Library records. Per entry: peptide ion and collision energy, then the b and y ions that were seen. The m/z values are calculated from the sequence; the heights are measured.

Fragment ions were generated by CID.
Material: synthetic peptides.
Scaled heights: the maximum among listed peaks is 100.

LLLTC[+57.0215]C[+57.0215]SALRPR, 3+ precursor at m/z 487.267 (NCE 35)
175.1190	2	y1
227.1754	19	b2
271.1821	1	y4^2+
272.1717	2	y2
340.2595	4	b3
350.2166	1	y6^2+
428.2728	1	y3
430.2320	2	y7^2+
441.3072	3	b4
510.2473	9	y8^2+
541.3569	1	y4
560.7711	28	y9^2+
594.8150	3	b10^2+
601.3378	2	b5
612.3940	1	y5
617.3132	100	y10^2+
643.3414	1	b11^2+
673.8552	11	y11^2+
699.4260	1	y6
761.3685	1	b6
848.4005	1	b7
859.4567	1	y7
1120.5350	1	y9

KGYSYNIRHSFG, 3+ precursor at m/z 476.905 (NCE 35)
175.0972	1	b3^2+
186.1237	1	b2
218.6132	1	b4^2+
223.1077	6	y2
224.1030	1	y4^2+
302.1535	1	y5^2+
310.1397	2	y3
349.1870	1	b3
357.1663	1	b6^2+
358.6956	1	y6^2+
415.7170	2	y7^2+
447.1987	3	y4
491.7589	3	b8^2+
497.2487	2	y8^2+
540.7647	4	y9^2+
560.2883	10	b9^2+
599.2824	5	b5
603.8044	24	b10^2+
622.2964	11	y10^2+
650.8071	100	y11^2+
677.3386	5	b11^2+
713.3253	1	b6
716.3839	2	y6
826.4094	1	b7
830.4268	1	y7
982.5105	1	b8
993.4901	1	y8
1080.5221	1	y9

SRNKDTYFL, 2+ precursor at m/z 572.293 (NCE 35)
244.1404	4	b2
279.1703	46	y2
301.1562	2	b5^2+
351.6801	3	b6^2+
358.1833	4	b3
393.7053	1	y6^2+
433.2118	22	b7^2+
442.2336	5	y3
486.2783	15	b4
506.7460	100	b8^2+
528.7773	1	y8^2+
543.2813	8	y4
601.3052	54	b5
658.3083	4	y5
702.3529	14	b6
786.4033	2	y6
865.4163	61	b7
900.4462	3	y7
1012.4847	4	b8

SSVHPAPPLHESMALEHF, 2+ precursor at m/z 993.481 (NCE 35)
303.1452	8	y2
411.1987	29	b4
432.1878	5	y3
508.2514	4	b5
545.2719	4	y4
550.7451	1	y9^2+
576.7935	1	b11^2+
579.2885	34	b6
616.3090	5	y5
620.3094	1	b12^2+
676.3413	2	b7
685.8297	1	b13^2+
721.3483	9	b14^2+
739.8585	2	y13^2+
747.3494	3	y6
773.3940	1	b8
834.3815	12	y7
856.9143	25	y15^2+
886.4781	8	b9
949.9645	5	y17^2+
963.4241	7	y8
1023.5370	7	b10
1100.4829	9	y9
1152.5796	10	b11
1213.5670	2	y10
1239.6117	3	b12
1310.6198	7	y11
1370.6521	8	b13
1407.6726	98	y12
1441.6892	10	b14
1478.7097	11	y13
1554.7733	18	b15
1575.7625	100	y14
1683.8159	35	b16
1712.8213	1	y15
1811.8898	1	y16

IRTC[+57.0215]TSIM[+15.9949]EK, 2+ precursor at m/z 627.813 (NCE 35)
270.1924	9	b2
276.1554	20	y2
312.1571	1	y5^2+
360.1789	8	b6^2+
371.2401	4	b3
416.7209	4	b7^2+
423.1908	37	y3
442.6963	1	y7^2+
490.2386	7	b8^2+
493.2201	1	y8^2+
531.2708	15	b4
536.2748	11	y4
554.7599	11	b9^2+
571.2706	11	y9^2+
623.3069	1	y5
632.3185	6	b5
719.3505	23	b6
724.3546	8	y6
832.4346	100	b7
884.3852	6	y7
979.4700	65	b8
985.4329	32	y8
1108.5126	66	b9

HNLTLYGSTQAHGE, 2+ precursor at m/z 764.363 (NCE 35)
252.1091	25	b2
342.1408	24	y3
365.1617	13	y7^2+
365.1932	13	b3
400.2085	1	b7^2+
413.1779	9	y4
466.2408	12	b4
475.2041	1	y9^2+
494.2484	2	b9^2+
541.2365	8	y5
558.2776	1	b10^2+
579.3250	29	b5
582.2700	7	y11^2+
593.7962	7	b11^2+
642.2842	14	y6
662.3256	64	b12^2+
690.8364	38	b13^2+
695.8335	3	y13^2+
729.3162	19	y7
742.3882	52	b6
786.3376	76	y8
799.4097	11	b7
886.4418	8	b8
949.4010	100	y9
987.4894	5	b9
1062.4851	41	y10
1115.5480	13	b10
1163.5327	63	y11
1186.5851	48	b11
1276.6168	59	y12
1380.6655	1	b13
1390.6598	23	y13

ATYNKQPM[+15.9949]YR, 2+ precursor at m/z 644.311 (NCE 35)
336.1554	1	b3
338.1823	4	y2
419.7156	4	y6^2+
450.1983	9	b4
476.7371	10	y7^2+
485.2177	1	y3
558.2687	31	y8^2+
578.2933	12	b5
582.2704	100	y4
608.7926	11	y9^2+
706.3519	33	b6
710.3290	61	y5
803.4046	1	b7
838.4240	13	y6
950.4400	1	b8
952.4669	9	y7
1113.5034	2	b9
1115.5303	3	y8

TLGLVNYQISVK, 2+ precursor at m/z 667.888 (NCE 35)
215.1390	9	b2
246.1812	2	y2
272.1605	16	b3
333.2133	18	y3
369.2133	1	y6^2+
385.2445	17	b4
426.2347	1	y7^2+
446.2973	12	y4
475.7689	4	y8^2+
484.3130	18	b5
532.3110	1	y9^2+
560.8217	20	y10^2+
574.3559	14	y5
598.3559	4	b6
617.3637	4	y11^2+
737.4192	22	y6
761.4192	4	b7
851.4622	100	y7
889.4778	4	b8
950.5306	94	y8
1002.5618	13	b9
1063.6146	8	y9
1089.5939	3	b10
1120.6361	74	y10
1188.6624	4	b11
1233.7201	1	y11

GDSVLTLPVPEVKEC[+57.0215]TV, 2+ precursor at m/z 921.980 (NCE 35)
260.0877	1	b3
359.1561	1	b4
379.1646	2	y3
472.2402	3	b5
481.2366	1	y8^2+
508.2072	1	y4
573.2878	4	b6
579.2972	1	y10^2+
635.8392	1	y11^2+
636.3021	11	y5
668.3796	29	b13^2+
686.3630	20	y12^2+
686.3719	20	b7
732.9009	1	b14^2+
735.3705	5	y6
742.9051	2	y13^2+
783.4247	1	b8
792.4393	1	y14^2+
835.9553	2	y15^2+
864.4131	19	y7
882.4931	13	b9
961.4659	50	y8
979.5459	1	b10
1060.5343	1	y9
1108.5885	1	b11
1157.5870	100	y10
1207.6569	5	b12
1270.6711	10	y11
1335.7518	1	b13
1371.7189	7	y12
1464.7944	3	b14
1484.8029	2	y13
1624.8251	1	b15

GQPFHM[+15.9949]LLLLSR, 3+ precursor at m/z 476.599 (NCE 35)
175.1190	1	y1
186.0873	15	b2
188.1212	1	y3^2+
244.6632	1	y4^2+
262.1510	3	y2
283.1401	1	b3
284.1373	1	b5^2+
301.2052	1	y5^2+
375.2350	8	y3
414.1971	2	b7^2+
430.2085	2	b4
431.2650	2	y7^2+
470.7391	7	b8^2+
488.3191	11	y4
499.7944	1	y8^2+
527.2811	7	b9^2+
567.2674	1	b5
573.3286	1	y9^2+
583.8232	4	b10^2+
601.4032	4	y5
621.8550	100	y10^2+
627.3392	3	b11^2+
685.8843	1	y11^2+
714.3028	1	b6
714.4872	1	y6
827.3868	1	b7
861.5226	1	y7
940.4709	1	b8
1053.5551	1	b9
1145.6499	1	y9

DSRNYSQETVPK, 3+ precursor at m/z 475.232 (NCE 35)
147.1128	2	y1
180.0873	1	b3^2+
203.0663	3	b2
237.1088	1	b4^2+
244.1656	56	y2
287.1658	3	y5^2+
318.6404	17	b5^2+
343.2340	13	y3
351.1951	20	y6^2+
359.1674	3	b3
362.1565	75	b6^2+
394.7111	21	y7^2+
426.1858	44	b7^2+
444.2816	45	y4
473.2103	1	b4
490.7070	22	b8^2+
533.2642	13	y9^2+
541.2309	16	b9^2+
573.3243	100	y5
590.7651	22	b10^2+
611.3148	12	y10^2+
636.2736	24	b5
639.2914	6	b11^2+
654.8307	2	y11^2+
701.3828	70	y6
723.3057	17	b6
788.4149	13	y7
851.3642	5	b7
951.4782	1	y8
980.4068	1	b8
1065.5211	1	y9
1081.4545	1	b9
1180.5229	1	b10

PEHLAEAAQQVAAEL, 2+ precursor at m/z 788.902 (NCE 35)
227.1026	1	b2
261.1445	2	y2
332.1816	3	y3
364.1616	2	b3
374.6848	1	b7^2+
403.2187	5	y4
410.2034	4	b8^2+
474.2327	2	b9^2+
477.2456	5	b4
502.2871	5	y5
538.2620	9	b10^2+
548.2827	10	b5
587.7962	23	b11^2+
623.3148	28	b12^2+
630.3457	9	y6
658.8333	30	b13^2+
677.3253	27	b6
723.3546	100	b14^2+
740.3755	2	y14^2+
748.3624	26	b7
758.4043	9	y7
819.3995	23	b8
829.4414	4	y8
900.4785	5	y9
947.4581	23	b9
1029.5211	5	y10
1075.5167	21	b10
1100.5582	3	y11
1174.5851	41	b11
1213.6423	1	y12
1245.6222	18	b12
1316.6593	15	b13
1350.7012	1	y13
1445.7019	1	b14
1479.7438	1	y14